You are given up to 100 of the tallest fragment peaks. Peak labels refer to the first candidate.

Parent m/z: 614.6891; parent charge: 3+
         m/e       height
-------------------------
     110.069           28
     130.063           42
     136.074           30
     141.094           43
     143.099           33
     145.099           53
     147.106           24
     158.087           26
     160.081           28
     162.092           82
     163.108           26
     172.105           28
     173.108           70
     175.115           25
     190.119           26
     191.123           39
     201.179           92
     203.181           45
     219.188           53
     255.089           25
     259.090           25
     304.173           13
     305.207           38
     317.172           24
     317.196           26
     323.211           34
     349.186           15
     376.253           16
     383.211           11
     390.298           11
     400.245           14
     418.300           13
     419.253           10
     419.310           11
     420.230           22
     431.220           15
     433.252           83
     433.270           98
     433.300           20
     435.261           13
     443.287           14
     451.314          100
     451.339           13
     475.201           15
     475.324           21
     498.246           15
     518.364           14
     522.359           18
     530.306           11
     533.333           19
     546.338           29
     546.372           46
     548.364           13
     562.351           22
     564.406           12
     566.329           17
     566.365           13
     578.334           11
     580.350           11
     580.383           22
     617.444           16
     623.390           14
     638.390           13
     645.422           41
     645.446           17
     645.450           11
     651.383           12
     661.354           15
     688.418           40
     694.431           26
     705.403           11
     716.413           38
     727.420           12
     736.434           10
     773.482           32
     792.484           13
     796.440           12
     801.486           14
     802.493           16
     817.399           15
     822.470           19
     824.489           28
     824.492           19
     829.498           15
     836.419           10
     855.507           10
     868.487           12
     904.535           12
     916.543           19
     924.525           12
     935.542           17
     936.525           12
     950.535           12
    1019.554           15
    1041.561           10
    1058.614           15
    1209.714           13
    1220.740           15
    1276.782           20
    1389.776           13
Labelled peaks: 451.31 = y1 +K[+304.2054] | 580.35 = y2 +E | 727.42 = y3 +F | 824.49 = y4 +P | 705.40 = y9(2+) | 433.27 = b1 +[+304.2054]-Q | 645.42 = b3 +LV | 773.48 = b4 +Q | 904.54 = b5 +M | 562.35 = y2-H2O | 518.36 = a2
Rank 1: [+304.2054]-QLVQMNPFEK[+304.2054] - very strong
Modified residues: an iTRAQ 8-plex tag on the N-terminus and an iTRAQ 8-plex tag on K10
Chemical formula: C69[13C]14H136N20[15N]2O22S
Calculated mass: 1841.0331 Da
Explained intensity: 16%
Bonds covered: 8 of 9
Protein: Pentacotripeptide-repeat region of PRORP domain-containing protein (Ahy_A02g007817, A0A445EDI2)
Protein positions: 754-763
Stretches of unproven order: L2-V3

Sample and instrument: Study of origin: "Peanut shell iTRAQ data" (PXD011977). The sample material stems from Arachis hypogaea. Sample conditions: run type: fraction series; material: shell; extract: high-pH reversed-phase peptide fraction; itraq channels: mixed treatment conditions. The protease here was trypsin. Data were collected on TripleTOF 5600.